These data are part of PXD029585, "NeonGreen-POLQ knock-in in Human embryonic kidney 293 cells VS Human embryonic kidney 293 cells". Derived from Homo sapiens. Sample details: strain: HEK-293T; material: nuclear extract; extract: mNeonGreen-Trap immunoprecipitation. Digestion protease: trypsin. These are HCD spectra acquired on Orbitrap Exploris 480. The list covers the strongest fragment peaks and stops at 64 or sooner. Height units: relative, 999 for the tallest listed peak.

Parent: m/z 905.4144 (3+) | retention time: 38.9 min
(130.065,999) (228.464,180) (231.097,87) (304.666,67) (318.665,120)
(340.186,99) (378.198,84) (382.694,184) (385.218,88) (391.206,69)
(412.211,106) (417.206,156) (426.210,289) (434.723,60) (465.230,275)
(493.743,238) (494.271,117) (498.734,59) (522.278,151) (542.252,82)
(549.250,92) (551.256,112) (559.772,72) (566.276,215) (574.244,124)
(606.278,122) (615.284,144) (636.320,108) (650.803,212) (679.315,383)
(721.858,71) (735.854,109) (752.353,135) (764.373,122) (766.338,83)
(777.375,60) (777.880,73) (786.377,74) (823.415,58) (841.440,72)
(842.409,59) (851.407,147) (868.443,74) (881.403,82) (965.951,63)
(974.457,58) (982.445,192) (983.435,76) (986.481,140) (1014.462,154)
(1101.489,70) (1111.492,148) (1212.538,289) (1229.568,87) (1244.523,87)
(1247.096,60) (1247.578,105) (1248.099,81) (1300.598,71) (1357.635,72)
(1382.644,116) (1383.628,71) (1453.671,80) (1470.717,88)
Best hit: no peptide assigned